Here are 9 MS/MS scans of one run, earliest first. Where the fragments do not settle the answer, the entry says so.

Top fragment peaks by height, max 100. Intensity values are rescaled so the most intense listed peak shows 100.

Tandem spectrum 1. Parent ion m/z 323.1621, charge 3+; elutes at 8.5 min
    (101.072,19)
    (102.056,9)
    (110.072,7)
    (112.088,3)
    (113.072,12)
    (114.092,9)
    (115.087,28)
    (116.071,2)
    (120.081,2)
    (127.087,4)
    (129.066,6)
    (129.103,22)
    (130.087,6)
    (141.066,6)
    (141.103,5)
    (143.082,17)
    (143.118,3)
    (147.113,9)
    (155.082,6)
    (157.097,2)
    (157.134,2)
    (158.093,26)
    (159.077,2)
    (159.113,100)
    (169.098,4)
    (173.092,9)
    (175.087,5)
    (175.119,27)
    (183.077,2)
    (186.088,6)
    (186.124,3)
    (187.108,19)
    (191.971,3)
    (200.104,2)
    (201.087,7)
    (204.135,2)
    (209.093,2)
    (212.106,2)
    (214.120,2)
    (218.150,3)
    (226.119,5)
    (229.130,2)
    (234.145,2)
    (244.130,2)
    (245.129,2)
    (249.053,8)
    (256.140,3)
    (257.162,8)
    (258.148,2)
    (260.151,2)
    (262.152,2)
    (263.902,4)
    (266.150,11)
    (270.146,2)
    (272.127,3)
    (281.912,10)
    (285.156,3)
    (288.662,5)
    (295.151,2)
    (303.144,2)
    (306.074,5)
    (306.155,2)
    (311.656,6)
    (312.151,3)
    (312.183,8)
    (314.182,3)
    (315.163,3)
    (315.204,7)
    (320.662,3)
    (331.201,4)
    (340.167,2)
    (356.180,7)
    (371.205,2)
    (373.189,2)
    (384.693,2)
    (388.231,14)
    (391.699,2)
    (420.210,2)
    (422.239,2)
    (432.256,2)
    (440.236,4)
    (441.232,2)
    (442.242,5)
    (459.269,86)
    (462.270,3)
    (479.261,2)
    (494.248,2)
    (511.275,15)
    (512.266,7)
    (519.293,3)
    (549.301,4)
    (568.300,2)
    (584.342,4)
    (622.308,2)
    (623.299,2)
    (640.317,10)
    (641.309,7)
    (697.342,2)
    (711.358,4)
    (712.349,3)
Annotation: 101.072: Q immonium, 102.056: E immonium, 110.072: H immonium, 112.088: R-NH3 immonium, 158.093: a2, 175.119: y1, 186.088: b2, 212.106: y3-NH3^2, 229.130: a3, 256.140: y4^2, 295.151: y2-NH3, 311.656: y5-H2O^2, 312.151: y5-NH3^2, 320.662: y5^2, 356.180: y6^2, 391.699: y7^2, 440.236: y3, 494.248: y4-NH3, 511.275: y4, 622.308: y5-H2O, 640.317: y5, 711.358: y6
Candidate sequences:
1. (cam)-GAAAEAQHR (confidence 75%)
2. other (confidence 25%)

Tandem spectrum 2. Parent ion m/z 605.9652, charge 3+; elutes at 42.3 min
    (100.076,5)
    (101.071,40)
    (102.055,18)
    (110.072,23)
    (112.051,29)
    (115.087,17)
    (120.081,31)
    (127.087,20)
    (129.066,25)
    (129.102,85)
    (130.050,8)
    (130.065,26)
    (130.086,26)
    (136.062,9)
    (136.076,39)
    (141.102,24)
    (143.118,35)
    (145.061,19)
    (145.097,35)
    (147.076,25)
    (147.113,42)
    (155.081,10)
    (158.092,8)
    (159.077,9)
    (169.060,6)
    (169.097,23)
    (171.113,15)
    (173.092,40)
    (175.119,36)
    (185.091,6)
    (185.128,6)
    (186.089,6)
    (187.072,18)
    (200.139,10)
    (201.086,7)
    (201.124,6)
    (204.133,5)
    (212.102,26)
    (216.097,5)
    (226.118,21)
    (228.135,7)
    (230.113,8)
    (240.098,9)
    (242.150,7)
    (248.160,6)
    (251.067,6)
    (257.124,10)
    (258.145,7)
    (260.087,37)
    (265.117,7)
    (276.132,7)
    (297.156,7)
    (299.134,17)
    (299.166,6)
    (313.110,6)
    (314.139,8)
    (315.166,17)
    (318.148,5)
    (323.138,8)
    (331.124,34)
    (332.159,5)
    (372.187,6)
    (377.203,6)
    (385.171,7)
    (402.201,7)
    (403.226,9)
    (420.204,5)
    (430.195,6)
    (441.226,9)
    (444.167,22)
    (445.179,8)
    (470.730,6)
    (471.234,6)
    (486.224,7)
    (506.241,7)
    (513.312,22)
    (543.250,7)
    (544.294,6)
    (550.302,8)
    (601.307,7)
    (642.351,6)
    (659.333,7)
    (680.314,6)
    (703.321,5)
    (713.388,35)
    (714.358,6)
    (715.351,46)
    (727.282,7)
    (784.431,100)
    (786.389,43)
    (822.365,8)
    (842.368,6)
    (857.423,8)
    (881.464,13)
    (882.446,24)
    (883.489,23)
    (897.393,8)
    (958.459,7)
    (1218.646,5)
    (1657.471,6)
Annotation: 101.071: Q immonium, 129.102: y1-H2O, 130.086: y1-NH3, 145.097: a2, 147.113: y1, 155.081: b2-H2O, 173.092: b2, 186.089: int AGG, 212.102: b3-H2O, 230.113: b3, 257.124: int AGQ, 297.156: int VSQ-H2O, 315.166: int VSQ, 372.187: int QGVS, 470.730: y10-H2O^2, 471.234: y10-NH3^2, 486.224: b5, 543.250: b6, 544.294: y4, 601.307: y5, 715.351: y7, 786.389: y8, 857.423: b9, 958.459: b10
Candidate sequences:
1. TAGQQGVSQTAAGGGPNWK isolated at M+1 (confidence 99%)
Molecular formula: C76H119N25O27
Bond coverage: 11 of 18
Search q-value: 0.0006
Protein match: NADH dehydrogenase [ubiquinone] iron-sulfur protein 4, mitochondrial (D9Q98_002728, A0A9D4YZK4)
Order not shown by the fragments: T1-A2, V7-Q9, P16-W18

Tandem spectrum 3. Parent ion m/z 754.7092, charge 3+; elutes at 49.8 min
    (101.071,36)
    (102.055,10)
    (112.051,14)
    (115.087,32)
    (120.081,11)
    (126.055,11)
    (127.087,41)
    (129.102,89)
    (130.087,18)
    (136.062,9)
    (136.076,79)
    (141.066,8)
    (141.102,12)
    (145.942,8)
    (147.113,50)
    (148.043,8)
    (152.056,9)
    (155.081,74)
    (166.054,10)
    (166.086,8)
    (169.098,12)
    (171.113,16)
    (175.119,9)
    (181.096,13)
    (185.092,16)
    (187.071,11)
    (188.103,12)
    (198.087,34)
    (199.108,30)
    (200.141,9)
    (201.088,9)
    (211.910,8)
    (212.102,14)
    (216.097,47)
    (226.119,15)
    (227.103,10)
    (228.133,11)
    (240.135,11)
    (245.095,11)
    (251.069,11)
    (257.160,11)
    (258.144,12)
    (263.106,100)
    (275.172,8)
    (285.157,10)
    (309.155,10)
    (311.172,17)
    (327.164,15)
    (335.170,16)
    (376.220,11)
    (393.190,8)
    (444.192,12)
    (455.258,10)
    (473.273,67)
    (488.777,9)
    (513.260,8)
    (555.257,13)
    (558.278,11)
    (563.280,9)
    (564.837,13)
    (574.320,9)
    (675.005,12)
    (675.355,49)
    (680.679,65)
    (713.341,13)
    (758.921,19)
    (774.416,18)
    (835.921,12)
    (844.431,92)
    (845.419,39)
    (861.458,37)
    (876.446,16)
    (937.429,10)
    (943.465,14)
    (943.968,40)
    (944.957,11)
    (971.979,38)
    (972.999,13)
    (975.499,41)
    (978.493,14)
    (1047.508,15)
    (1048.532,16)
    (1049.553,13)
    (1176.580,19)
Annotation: 101.071: Q immonium, 102.055: E immonium, 129.102: y1-H2O, 130.087: y1-NH3, 136.076: Y immonium, 147.113: y1, 212.102: int GPG, 228.133: y4-H2O^2, 257.160: y2-H2O, 258.144: y2-NH3, 275.172: y2, 309.155: int GPGP, 327.164: int PTQ, 376.220: y3, 455.258: y4-H2O, 473.273: y4, 555.257: b6-H2O, 574.320: y5, 675.355: y6, 680.679: y20^3, 835.921: y16-NH3^2, 844.431: y16^2, 861.458: y8, 943.465: y18^2, 943.968: y18^2 M+1, 971.979: y19^2, 975.499: y9
Candidate sequences:
1. YGPGPTPEATADKNSVTTPTQK isolated at M+2 (confidence 99%)
Molecular formula: C97H154N26O36
Bond coverage: 12 of 21
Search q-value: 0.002
Protein match: Starch synthase, chloroplastic/amyloplastic (D9Q98_001920, A0A9D4TWM7)
Order not shown by the fragments: Y1-G2, P5-T6, P7-K13, S15-V16

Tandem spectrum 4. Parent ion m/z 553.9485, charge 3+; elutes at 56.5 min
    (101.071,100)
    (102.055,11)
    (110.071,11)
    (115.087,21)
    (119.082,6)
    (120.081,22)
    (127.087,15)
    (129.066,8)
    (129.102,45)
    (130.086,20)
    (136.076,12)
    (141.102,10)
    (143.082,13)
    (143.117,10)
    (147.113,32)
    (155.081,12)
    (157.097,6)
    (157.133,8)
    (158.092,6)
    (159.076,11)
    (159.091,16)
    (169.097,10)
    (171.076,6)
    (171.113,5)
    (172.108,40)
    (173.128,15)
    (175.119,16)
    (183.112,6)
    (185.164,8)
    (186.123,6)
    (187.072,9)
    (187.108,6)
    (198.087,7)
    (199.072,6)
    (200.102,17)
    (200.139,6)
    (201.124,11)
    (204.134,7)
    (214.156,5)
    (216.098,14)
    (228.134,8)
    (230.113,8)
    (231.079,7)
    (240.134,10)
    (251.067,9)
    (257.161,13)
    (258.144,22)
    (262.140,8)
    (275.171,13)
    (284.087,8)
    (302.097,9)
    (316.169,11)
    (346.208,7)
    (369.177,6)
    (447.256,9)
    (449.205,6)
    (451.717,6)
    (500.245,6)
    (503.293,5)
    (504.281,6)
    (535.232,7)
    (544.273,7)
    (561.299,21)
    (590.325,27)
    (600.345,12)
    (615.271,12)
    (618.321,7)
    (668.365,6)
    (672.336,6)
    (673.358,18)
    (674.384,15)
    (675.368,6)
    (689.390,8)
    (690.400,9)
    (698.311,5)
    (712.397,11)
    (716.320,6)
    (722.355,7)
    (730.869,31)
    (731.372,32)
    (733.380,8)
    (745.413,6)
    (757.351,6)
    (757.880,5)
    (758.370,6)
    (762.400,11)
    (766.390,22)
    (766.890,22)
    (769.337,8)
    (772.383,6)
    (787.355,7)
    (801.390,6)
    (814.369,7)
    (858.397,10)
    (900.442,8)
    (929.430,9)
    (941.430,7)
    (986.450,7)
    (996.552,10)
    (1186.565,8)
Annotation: 101.071: a1, 129.066: b1, 129.102: y1-H2O, 130.086: y1-NH3, 147.113: y1, 172.108: a2, 200.102: b2, 257.161: y2-H2O, 258.144: y2-NH3, 275.171: y2, 302.097: int ADD, 346.208: y3, 447.256: y4, 449.205: b8-H2O^2, 500.245: int DDRI, 544.273: y5-NH3, 561.299: y5, 673.358: y12^2, 674.384: y6, 722.355: y13-NH3^2, 730.869: y13^2, 731.372: y13^2 M+1, 745.413: y7, 757.880: y14-NH3^2, 766.390: y14^2, 766.890: y14^2 M+1, 814.369: b7, 986.450: b9
Candidate sequences:
1. (cam)-AADDRIDTALNTAQK (confidence 85%)
2. other (confidence 15%)
Molecular formula: C67H114N22O27
Bond coverage: 11 of 14
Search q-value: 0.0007
Protein match: Uncharacterized protein (D9Q98_001600, A0A9D4TUM8)
Order not shown by the fragments: D4-D7

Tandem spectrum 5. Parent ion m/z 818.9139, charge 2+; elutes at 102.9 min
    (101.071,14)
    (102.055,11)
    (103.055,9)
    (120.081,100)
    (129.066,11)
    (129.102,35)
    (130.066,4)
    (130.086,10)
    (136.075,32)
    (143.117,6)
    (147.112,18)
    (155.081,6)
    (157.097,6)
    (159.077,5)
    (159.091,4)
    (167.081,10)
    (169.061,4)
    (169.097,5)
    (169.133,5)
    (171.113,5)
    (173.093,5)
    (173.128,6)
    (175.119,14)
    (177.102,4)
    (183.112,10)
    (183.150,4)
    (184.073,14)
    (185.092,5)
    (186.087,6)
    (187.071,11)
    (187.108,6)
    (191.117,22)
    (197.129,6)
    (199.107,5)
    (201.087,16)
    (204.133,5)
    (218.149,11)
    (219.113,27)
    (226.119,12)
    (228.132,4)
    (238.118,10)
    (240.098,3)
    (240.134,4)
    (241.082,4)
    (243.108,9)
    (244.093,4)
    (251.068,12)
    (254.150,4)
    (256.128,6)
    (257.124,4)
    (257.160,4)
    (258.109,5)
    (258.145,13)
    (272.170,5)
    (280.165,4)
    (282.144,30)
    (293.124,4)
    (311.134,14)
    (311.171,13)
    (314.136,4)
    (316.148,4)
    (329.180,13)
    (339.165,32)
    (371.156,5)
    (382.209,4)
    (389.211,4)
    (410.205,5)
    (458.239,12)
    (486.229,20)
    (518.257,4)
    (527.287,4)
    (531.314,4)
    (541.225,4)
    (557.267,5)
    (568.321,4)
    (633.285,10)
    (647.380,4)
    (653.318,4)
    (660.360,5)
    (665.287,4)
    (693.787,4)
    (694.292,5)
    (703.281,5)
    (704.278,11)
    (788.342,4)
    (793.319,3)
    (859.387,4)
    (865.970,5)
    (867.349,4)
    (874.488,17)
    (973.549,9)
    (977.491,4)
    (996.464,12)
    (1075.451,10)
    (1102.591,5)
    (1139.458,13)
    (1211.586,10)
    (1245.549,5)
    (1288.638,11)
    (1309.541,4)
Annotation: 102.055: E immonium, 120.081: F immonium, 129.102: y1-H2O, 130.086: y1-NH3, 147.112: y1, 191.117: a2, 218.149: y2, 219.113: b2, 240.098: int AEG-H2O, 258.109: int AEG, 329.180: y3-H2O, 531.314: y5, 660.360: y6, 874.488: y8, 973.549: y9, 1102.591: y10, 1288.638: y12
Candidate sequences:
1. FAEGEEVTLEALEAK isolated at M+1 (confidence 99%)
Molecular formula: C72H114N16O27
Bond coverage: 9 of 14
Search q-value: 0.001
Protein match: Large ribosomal subunit protein uL15/eL18 domain-containing protein (D9Q98_002976, A0A9D4TUH4)
Order not shown by the fragments: F1-A2, G4-E5, T8-L9, A11-E13

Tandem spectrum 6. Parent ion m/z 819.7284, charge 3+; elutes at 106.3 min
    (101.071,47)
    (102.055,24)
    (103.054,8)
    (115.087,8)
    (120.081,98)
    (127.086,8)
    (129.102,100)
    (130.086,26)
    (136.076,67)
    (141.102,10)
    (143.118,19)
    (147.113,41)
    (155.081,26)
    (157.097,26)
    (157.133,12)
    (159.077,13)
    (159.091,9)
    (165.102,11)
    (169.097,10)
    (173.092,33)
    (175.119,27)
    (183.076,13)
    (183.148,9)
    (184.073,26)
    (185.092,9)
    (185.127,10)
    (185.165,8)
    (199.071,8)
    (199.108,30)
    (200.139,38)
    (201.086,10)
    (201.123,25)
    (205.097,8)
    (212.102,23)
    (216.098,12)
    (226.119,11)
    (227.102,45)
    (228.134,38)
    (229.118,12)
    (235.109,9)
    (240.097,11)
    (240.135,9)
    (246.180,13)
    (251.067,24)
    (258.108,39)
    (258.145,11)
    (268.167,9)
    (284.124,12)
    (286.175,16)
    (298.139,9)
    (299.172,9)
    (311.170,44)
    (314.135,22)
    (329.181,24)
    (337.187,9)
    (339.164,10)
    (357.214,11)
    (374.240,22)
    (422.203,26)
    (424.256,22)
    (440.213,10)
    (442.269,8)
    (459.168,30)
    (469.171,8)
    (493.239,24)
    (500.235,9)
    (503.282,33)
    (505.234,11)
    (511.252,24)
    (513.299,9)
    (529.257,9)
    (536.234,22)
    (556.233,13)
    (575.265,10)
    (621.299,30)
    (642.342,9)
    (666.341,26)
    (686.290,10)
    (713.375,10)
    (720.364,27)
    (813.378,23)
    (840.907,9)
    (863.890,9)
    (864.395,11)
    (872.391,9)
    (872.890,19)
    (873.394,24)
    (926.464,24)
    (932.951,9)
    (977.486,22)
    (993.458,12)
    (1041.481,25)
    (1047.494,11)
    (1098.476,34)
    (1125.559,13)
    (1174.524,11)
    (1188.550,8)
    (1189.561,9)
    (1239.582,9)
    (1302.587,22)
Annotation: 101.071: Q immonium, 102.055: a1, 120.081: F immonium, 129.102: y1-H2O, 130.086: y1-NH3, 136.076: Y immonium, 147.113: y1, 173.092: a2, 183.076: b2-H2O, 201.086: b2, 228.134: int AGV, 240.097: b3-H2O, 240.135: int GVT-H2O, 246.180: y2, 258.108: b3, 258.145: int GVT, 268.167: int TAL-H2O, 286.175: int TAL, 298.139: int APE, 314.135: int PES, 329.181: int AGVT, 339.164: b4-H2O, 357.214: y3-NH3, 374.240: y3, 440.213: b5-H2O, 503.282: y4, 511.252: b6-H2O, 529.257: b6, 556.233: int PESQN, 642.342: b7, 666.341: y5, 713.375: b8, 813.378: y6, 863.890: y14-NH3^2, 864.395: y14-NH3^2 M+1, 872.391: y14^2, 872.890: y14^2 M+1, 873.394: y14^2 M+2, 926.464: y7, 977.486: y8-CH4SO, 1041.481: y8, 1188.550: y9, 1189.561: y9 M+1, 1302.587: y10
Candidate sequences:
1. EAGVTALAPESQNFDLM(ox)YEQVK isolated at M+1 (confidence 99%)
Molecular formula: C107H166N26O38S
Bond coverage: 15 of 21
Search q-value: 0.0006
Protein match: Phosphoribulokinase (D9Q98_007999, A0A9D4YU27)
Order not shown by the fragments: E1-A2, V4-A6, P9-Q12

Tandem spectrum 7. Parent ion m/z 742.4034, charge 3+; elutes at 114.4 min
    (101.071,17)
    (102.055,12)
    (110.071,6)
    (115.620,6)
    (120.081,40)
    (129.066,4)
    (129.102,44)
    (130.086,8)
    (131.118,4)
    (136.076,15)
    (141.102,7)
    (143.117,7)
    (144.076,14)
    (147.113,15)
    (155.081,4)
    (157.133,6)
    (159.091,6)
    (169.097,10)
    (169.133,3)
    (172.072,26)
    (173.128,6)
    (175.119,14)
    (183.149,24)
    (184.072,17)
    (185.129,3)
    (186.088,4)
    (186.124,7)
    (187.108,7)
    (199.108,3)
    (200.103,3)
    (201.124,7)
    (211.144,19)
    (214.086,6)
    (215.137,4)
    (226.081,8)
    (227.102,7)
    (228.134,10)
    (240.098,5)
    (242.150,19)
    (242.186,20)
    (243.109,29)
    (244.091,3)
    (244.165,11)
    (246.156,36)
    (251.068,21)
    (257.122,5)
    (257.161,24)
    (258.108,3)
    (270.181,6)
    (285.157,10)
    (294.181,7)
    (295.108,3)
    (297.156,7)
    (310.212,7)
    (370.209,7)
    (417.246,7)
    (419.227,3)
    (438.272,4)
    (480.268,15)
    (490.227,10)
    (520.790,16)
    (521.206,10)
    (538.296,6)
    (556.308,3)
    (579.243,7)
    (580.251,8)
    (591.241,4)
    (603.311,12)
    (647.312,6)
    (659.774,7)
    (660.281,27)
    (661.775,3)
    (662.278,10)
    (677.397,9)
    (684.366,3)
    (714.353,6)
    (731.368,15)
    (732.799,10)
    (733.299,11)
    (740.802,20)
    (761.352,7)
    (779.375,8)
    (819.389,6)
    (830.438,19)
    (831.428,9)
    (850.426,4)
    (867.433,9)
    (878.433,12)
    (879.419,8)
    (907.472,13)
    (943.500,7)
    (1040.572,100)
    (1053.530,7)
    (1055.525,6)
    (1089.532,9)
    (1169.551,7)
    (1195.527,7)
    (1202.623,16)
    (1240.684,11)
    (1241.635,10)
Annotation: 101.071: Q immonium, 102.055: E immonium, 175.119: y1, 186.088: int GAG, 228.134: int VGA, 242.150: b2, 243.109: int GAGG, 246.156: y2, 285.157: int VGAG, 310.212: int PLV, 370.209: b3, 438.272: int PLVQ, 490.227: y4, 520.790: y9^2, 538.296: b5-H2O, 556.308: b5, 603.311: y5, 684.366: b7, 731.368: y6, 830.438: y7, 867.433: b10-H2O, 1040.572: y9, 1053.530: b12-H2O, 1240.684: y11
Candidate sequences:
1. LQQSVGAGGSVSLPLVQLEDAR isolated at M+1 (confidence 99%)
Molecular formula: C95H162N28O33
Bond coverage: 12 of 21
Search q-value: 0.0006
Protein match: Limiting CO2-inducible protein B/C beta carbonyic anhydrase domain-containing protein (D9Q98_005581, A0A9D4TMA4)
Order not shown by the fragments: L1-Q2, S4-V5, G6-A7, G8-V11, S12-L13, P14-L15, E19-D20

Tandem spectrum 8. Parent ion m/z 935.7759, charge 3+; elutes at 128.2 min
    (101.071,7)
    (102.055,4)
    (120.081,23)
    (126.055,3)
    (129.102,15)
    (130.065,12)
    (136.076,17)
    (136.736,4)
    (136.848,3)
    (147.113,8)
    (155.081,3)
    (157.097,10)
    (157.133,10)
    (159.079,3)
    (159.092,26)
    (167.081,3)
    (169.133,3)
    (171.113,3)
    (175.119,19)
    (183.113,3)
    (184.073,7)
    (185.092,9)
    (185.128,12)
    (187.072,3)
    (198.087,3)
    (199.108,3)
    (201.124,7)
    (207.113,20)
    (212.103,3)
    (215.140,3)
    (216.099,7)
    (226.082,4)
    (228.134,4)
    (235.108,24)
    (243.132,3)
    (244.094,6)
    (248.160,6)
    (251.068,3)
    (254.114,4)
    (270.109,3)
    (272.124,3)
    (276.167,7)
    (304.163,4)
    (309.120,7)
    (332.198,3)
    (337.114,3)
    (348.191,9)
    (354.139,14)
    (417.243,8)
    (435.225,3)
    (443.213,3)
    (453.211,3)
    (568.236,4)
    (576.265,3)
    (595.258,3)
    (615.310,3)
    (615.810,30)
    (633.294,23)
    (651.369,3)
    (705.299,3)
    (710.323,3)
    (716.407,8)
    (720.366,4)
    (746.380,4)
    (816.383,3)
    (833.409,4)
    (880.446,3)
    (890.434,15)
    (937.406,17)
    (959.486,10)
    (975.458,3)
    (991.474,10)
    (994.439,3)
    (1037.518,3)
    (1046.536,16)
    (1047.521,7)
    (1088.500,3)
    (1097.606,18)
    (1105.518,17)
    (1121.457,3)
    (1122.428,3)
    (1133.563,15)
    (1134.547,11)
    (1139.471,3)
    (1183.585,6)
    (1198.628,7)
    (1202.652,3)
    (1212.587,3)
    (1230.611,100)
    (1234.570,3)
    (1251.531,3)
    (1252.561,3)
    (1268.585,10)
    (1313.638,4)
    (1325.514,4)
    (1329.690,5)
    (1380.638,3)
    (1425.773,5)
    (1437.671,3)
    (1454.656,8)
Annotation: 102.055: E immonium, 120.081: F immonium, 157.097: int PS-CO, 159.092: W immonium, 167.081: int PS-H2O, 175.119: y1, 183.113: int LS-H2O, 185.092: int PS, 187.072: int GE, 201.124: int LS, 207.113: a2, 215.140: int LE-CO, 226.082: int GGE-H2O, 235.108: b2, 243.132: int LE, 244.094: int GGE, 254.114: int PSS-H2O, 272.124: int PSS, 304.163: y2, 348.191: b3, 417.243: y3, 435.225: b4, 615.810: y11^2, 710.323: b7, 716.407: y5, 959.486: y8, 1046.536: y9, 1133.563: y10, 1212.587: y11-H2O, 1230.611: y11, 1329.690: y12
Candidate sequences:
1. SFLSSSTTC(cam)ESSSLVPSSGGEWILER isolated at M+2 (confidence 99%)
Molecular formula: C119H187N31O45S
Bond coverage: 13 of 25
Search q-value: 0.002
Protein match: Fibronectin type-III domain-containing protein (D9Q98_006320, A0A9D4TK77)
Order not shown by the fragments: S1-F2, S5-T7, T8-L14, G19-E21, W22-I23

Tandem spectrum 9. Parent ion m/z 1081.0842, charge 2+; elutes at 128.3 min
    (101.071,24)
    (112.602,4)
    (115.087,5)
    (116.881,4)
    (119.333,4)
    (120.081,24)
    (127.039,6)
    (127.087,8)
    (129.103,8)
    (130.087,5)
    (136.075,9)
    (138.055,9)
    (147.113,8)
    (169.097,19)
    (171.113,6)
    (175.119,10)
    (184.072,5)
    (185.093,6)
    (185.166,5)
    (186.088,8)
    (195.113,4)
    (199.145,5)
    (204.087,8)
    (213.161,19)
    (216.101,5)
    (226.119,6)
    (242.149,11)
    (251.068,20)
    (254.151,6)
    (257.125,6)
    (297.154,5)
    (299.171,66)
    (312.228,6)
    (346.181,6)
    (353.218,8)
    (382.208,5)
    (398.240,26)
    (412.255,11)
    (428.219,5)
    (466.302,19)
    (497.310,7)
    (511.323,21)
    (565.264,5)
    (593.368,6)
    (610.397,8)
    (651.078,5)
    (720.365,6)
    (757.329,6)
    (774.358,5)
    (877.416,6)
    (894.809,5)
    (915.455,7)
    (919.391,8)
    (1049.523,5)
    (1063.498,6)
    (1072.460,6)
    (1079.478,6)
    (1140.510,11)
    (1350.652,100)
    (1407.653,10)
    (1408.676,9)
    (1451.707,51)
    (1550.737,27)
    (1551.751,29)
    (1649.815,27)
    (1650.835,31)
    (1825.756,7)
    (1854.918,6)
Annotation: 101.071: Q immonium, 120.081: F immonium, 171.113: b2, 175.119: y1, 185.166: int LV-CO, 186.088: int GQ, 199.145: int VV, 213.161: int LV, 242.149: int QL, 299.171: b3, 312.228: int LVV, 346.181: y4, 382.208: int PLGGG, 398.240: int GQLV, 412.255: b4, 511.323: b5, 593.368: b6-NH3, 610.397: b6, 1140.510: y14, 1350.652: y16, 1451.707: y17
Candidate sequences:
1. IGQLVVVTPLGGGGGTGFFGGGGR isolated at M+1 (confidence 90%)
Molecular formula: C97H154N28O28
Bond coverage: 10 of 23
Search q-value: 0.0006
Protein match: NAD(P)-binding domain-containing protein (D9Q98_000565, A0A9D4TYC5)
Order not shown by the fragments: I1-G2, P9-L10, G11-G20

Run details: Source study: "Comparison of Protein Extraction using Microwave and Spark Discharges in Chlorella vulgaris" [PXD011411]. This sample is of Chlorella vulgaris origin. The study compares protein extraction from the green alga Chlorella vulgaris by classical microwave treatment and by a self-developed spark discharge (plasma), and looks at protein modifications to judge which method is gentler. Proteins were recovered from the supernatant and the pellet, processed either directly after treatment or after 2 h incubation on ice. Sample conditions: material: whole cells; treatment: spark discharge; extract: pellet; time: directly processed. The protease here was trypsin. Run on Q Exactive, fragmented with HCD.